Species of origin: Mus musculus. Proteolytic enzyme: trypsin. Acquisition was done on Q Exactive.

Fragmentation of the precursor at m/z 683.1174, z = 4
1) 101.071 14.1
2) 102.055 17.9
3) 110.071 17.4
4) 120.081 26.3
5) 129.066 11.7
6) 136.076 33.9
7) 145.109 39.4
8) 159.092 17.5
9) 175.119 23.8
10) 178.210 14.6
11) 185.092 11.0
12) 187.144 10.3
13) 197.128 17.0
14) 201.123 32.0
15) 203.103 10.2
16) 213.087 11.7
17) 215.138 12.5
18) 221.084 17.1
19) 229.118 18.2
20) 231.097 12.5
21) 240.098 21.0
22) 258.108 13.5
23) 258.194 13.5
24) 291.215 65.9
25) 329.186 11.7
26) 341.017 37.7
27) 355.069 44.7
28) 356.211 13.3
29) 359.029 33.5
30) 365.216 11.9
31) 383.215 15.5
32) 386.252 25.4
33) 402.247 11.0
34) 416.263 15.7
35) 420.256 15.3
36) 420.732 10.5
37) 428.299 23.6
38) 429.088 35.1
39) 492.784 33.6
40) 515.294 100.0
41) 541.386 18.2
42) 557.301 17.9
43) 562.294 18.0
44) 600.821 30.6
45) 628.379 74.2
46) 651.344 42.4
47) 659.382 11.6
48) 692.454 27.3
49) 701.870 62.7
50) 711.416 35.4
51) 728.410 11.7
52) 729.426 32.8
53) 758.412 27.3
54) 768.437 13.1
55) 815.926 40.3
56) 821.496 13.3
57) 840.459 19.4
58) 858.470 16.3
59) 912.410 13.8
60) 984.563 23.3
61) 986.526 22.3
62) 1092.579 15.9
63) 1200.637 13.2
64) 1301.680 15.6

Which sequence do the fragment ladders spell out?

Precursor: m/z 683.1174; charge: 4+; neutral mass: 2728.440 Da.

y ions: C-terminus first, starting mass water plus a proton (19.018):
y1 291.215: +272.197 = K(+144.10)
y2 420.256: +129.041 = E
y3 692.454: +272.198 = K(+144.10)
y4 821.496: +129.042 = E
y5 984.563: +163.067 = Y
y7 1200.637: +216.074 = tentatively D + T, or E + S, order unknown
y8 1301.680: +101.043 = T
Subtract the last y ion from the whole peptide (MH+): 1427.77 = unidentified residues

Series: b; read from: N-terminus; start: a proton (1.007):
b1 258.194: +257.187 = L/I with the terminal +144.10
b2 386.252: +128.058 = Q
b3 515.294: +129.042 = E
b4 628.379: +113.085 = L/I
b5 729.426: +101.047 = T
b6 858.470: +129.044 = E
b7 986.526: +128.056 = Q

The complement of y 1301.680 lies 442.25 from b 986.526: unidentified residues

That gives [iTRAQ4plex]-LQELTEQ[442.25]T[216.074]YEK[iTRAQ4plex]EK[iTRAQ4plex]; these steps do not settle the rest. Leu and Ile weigh the same, so both are written L.

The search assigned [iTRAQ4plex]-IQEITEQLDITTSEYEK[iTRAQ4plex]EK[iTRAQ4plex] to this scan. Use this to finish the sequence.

442.25 = LDIT (calculated 442.243)
216.074 = SE (calculated 216.075)
The peptide's calculated mass is 2728.438 Da.

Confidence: 0.99
Marked peaks:
imm(Q): 101.071
imm(E): 102.055
imm(Y): 136.076
whole tag: 145.109
int(TT-H2O): 185.092
int(IT-CO): 187.144
int(IT-H2O): 197.128
int(LD-CO): 201.123
int(TT): 203.103
int(TE-H2O): 213.087
int(IT): 215.138
int(LD): 229.118
int(TE): 231.097
int(QE-H2O): 240.098
int(QE): 258.108
b1: 258.194
y1: 291.215
b2: 386.252
y2-H2O: 402.247
y2: 420.256
y5 2+: 492.784
b3: 515.294
y6 2+: 557.301
y7 2+: 600.821
b4: 628.379
y8 2+: 651.344
y3: 692.454
y9 2+: 701.870
b5-H2O: 711.416
b5: 729.426
y10 2+: 758.412
y11 2+: 815.926
y4: 821.496
b6-H2O: 840.459
b6: 858.470
y5: 984.563
b7: 986.526
y7: 1200.637
y8: 1301.680